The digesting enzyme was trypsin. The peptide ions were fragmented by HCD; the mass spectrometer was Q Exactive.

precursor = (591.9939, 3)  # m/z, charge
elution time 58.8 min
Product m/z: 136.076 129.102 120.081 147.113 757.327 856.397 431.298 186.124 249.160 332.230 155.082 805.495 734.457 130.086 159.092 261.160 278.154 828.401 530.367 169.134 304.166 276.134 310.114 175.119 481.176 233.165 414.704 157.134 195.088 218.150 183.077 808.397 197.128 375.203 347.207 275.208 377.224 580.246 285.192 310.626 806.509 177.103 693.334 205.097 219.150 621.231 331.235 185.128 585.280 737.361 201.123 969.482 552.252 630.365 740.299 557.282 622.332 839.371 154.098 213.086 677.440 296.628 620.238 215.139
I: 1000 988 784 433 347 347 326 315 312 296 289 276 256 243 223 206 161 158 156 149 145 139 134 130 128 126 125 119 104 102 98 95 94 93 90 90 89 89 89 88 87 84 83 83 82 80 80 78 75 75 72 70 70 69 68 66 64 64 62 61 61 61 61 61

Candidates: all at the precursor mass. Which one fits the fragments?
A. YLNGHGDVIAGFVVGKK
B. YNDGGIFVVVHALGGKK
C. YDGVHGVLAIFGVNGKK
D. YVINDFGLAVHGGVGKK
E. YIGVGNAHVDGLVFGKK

Candidate A: YLNGHGDVIAGFVVGKK. Matched ions (b and y): 12 for A, 3 for B, 3 for C, 4 for D and 3 for E.

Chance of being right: 0.99
Fragment assignments: imm Y at 136.076, y1-H2O at 129.102, imm F at 120.081, y1 at 147.113, b7 at 757.327, b8 at 856.397, y4 at 431.298, int(GK) at 186.124, a2 at 249.160, y3 at 332.230, y8 at 805.495, y7 at 734.457, y1-NH3 at 130.086, a8 at 828.401, y5 at 530.367, int(GFV) at 304.166, int(AGF) at 276.134, int(HGD) at 310.114, int(IA-CO) at 157.134, int(GH) at 195.088, int(AGFV) at 375.203, y2 at 275.208, int(VGK) at 285.192, int(GF-CO) at 177.103, int(GF) at 205.097, int(IA) at 185.128, b5 at 585.280, b9 at 969.482, b7-NH3 at 740.299, a5 at 557.282, b8-NH3 at 839.371, y6 at 677.440